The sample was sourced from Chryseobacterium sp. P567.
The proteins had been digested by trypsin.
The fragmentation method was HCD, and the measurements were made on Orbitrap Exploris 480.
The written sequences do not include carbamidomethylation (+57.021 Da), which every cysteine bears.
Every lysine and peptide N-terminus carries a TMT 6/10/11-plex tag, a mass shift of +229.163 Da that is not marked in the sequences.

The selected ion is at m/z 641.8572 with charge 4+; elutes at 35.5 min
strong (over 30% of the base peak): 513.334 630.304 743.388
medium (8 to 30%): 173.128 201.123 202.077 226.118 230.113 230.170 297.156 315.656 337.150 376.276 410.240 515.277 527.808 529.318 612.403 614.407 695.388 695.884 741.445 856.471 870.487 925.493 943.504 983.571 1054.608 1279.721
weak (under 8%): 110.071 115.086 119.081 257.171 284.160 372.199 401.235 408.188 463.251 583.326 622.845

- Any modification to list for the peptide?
  Negative.

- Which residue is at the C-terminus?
  The residue is lysine (K).

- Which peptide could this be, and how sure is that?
  GNNDLLSLTQPQAIEEVHK (0.99)

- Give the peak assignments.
    376.276 y1
  513.334 y2
  257.171 y2++
  612.403 y3
  741.445 y4
  870.487 y5
  983.571 y6
  1054.608 y7
  527.808 y7++
  1279.721 y9
  401.235 b2
  515.277 b3
  630.304 b4
  743.388 b5
  856.471 b6
  943.504 b7
  583.326 y8-NH3++
  695.388 y10-H2O++
  695.884 y10-NH3++
  925.493 b7-H2O
  173.128 int. LS-CO
  201.123 int. LS
  226.118 int. QP
  230.113 int. TQ
  297.156 int. PQA
  410.240 int. PQAI
  110.071 immonium H
  230.170 whole tag

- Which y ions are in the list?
  y1, y2, y3, y4, y5, y6, y7 and y9.